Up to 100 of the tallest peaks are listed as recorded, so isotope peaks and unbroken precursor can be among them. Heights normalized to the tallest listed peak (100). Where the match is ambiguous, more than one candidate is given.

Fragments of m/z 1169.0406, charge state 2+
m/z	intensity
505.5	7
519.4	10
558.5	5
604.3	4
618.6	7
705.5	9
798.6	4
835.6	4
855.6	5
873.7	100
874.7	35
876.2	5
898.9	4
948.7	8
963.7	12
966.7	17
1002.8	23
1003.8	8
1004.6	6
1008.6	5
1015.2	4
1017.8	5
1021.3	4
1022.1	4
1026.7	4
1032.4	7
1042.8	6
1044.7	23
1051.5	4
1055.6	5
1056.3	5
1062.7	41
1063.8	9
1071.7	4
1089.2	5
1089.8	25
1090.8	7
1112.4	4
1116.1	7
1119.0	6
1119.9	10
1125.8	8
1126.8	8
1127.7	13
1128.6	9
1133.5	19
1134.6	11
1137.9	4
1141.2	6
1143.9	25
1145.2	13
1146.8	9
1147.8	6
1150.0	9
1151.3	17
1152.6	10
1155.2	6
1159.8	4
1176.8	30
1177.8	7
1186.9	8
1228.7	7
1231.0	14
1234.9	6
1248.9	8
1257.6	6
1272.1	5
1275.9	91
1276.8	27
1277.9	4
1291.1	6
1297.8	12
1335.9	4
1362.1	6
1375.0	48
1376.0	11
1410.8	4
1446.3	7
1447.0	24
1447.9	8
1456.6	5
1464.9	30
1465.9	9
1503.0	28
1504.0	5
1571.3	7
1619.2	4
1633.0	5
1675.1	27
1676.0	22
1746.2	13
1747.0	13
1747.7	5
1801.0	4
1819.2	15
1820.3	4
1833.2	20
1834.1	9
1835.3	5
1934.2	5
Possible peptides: {"FEEVSAGN[+0.9840]GAVVSSEPASVNEEK": "95%"}
Modifications: deamidation on N8 | Formula: C98H153N25O41 | Precursor mass error: +0.5 ppm | Explained intensity: 66% | Bond coverage: 14 of 22 | Protein: Rhodanese domain-containing protein (SELMODRAFT_448468, D8T7K0) | Neutral mass: 2336.067 Da
Fragment annotation: y4 (519.4), y5 (618.6), y6 (705.5), y8 (873.7), y9 (1002.8), y10 (1089.8), y11 (1176.8), y12 (1275.9), y13 (1375.0), y15 (1503.0), y17 (1675.1), y18 (1746.2), y19 (1833.2), y20^2 (966.7), b4 (505.5), b8 (835.6), b10 (963.7), b11 (1062.7), b13 (1248.9), b14 (1335.9), b15 (1464.9), b17 (1633.0), b19 (1819.2), y8-H2O (855.6), y10-H2O (1071.7), y11-NH3 (1159.8), b11-H2O (1044.7), b15-H2O (1447.0), b19-H2O (1801.0), y8 M+1 (874.7), y9 M+1 (1003.8), b11 M+1 (1063.8), y10 M+1 (1090.8), y11 M+1 (1177.8), y12 M+1 (1276.8), y13 M+1 (1376.0), b15 M+1 (1465.9), y15 M+1 (1504.0), y17 M+1 (1676.0), y18 M+1 (1747.0), b19 M+1 (1820.3), y19 M+1 (1834.1)

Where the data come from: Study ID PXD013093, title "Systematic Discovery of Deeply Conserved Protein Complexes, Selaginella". Sample source (organism): Selaginella moellendorffii. Recorded for this sample: run type: fraction series; material: green tissue; extract: native protein extract, size exclusion chromatography; fraction: SEC fraction 12. The digest was prepared with trypsin. Instrument: Orbitrap Fusion Lumos. Fragment m/z values are accurate only to about 0.5.